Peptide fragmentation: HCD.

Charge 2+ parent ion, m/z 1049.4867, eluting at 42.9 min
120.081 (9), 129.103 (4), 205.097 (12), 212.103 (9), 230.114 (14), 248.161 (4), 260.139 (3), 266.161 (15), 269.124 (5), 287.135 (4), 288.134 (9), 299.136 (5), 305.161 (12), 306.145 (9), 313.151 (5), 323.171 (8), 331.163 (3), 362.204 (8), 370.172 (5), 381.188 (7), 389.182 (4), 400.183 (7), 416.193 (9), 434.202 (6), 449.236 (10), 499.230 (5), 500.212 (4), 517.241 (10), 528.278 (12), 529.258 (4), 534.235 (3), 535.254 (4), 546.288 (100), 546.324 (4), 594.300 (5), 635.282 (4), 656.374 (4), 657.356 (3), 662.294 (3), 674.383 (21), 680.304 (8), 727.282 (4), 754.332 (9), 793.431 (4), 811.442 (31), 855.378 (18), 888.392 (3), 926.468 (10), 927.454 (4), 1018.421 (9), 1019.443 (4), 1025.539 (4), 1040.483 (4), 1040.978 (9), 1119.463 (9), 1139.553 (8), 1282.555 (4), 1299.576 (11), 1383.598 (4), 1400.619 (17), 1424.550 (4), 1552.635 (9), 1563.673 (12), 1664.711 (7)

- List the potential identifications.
  FGTQTYTC[Carbamidomethyl]NVDHKPSNTK (0.99)

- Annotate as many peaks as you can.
  248.16 → y2
362.20 → y3
449.24 → y4
546.29 → y5
674.38 → y6
811.44 → y7
926.47 → y8
1025.54 → y9
205.10 → b2
306.15 → b3
434.20 → b4
535.25 → b5
129.10 → y1-H2O
528.28 → y5-H2O
529.26 → y5-NH3
656.37 → y6-H2O
657.36 → y6-NH3
793.43 → y7-H2O
288.13 → b3-H2O
416.19 → b4-H2O
517.24 → b5-H2O
680.30 → b6-H2O
1040.48 → p-H2O++
1040.98 → p-NH3++
212.10 → internal-TQ-H2O
230.11 → internal-TQ
266.16 → internal-HK
269.12 → internal-GTQ-H2O
287.14 → internal-GTQ
299.14 → internal-PSN
313.15 → internal-TQT-H2O
331.16 → internal-TQT
381.19 → internal-DHK
400.18 → internal-PSNT
120.08 → imm(F)

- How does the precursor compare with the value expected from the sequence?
  The calculated value is m/z 1049.4866, and the resulting error is +0.1 ppm.

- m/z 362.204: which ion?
  Ion y3 is the peak at m/z 362.204: the last 3 residues (NTK), charge 1+.